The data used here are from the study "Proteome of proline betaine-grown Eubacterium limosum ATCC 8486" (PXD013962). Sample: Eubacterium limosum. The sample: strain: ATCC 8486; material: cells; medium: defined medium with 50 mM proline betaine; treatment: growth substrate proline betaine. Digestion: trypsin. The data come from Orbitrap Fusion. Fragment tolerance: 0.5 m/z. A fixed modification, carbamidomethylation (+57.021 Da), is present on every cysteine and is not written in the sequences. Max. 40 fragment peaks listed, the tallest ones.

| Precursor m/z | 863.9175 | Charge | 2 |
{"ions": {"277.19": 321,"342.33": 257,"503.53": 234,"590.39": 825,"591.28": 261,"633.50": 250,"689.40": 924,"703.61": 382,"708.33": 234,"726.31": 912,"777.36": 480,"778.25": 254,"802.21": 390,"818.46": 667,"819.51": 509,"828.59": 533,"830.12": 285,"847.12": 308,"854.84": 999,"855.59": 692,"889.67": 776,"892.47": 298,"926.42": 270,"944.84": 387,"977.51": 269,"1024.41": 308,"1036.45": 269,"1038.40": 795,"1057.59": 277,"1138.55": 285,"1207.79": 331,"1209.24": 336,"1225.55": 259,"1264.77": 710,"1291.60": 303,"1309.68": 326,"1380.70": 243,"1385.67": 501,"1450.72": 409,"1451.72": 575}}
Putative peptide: YLADNNFADLSGDALK, 99%
Modifications: none
Formula: C76H115N19O27
Theoretical neutral mass: 1725.8210 Da
Precursor error: -0.3 ppm
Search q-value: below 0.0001
What each peak is:
503.53 y5
590.39 y6 +S
703.61 y7 +L
818.46 y8 +D
889.67 y9 +A
1036.45 y10 +F
1264.77 y12 +NN
1450.72 y14 +AD
726.31 y14²⁺
277.19 b2 +YL
1024.41 b9
892.47 b8-NH3
854.84 precursor-H2O²⁺
591.28 y6+i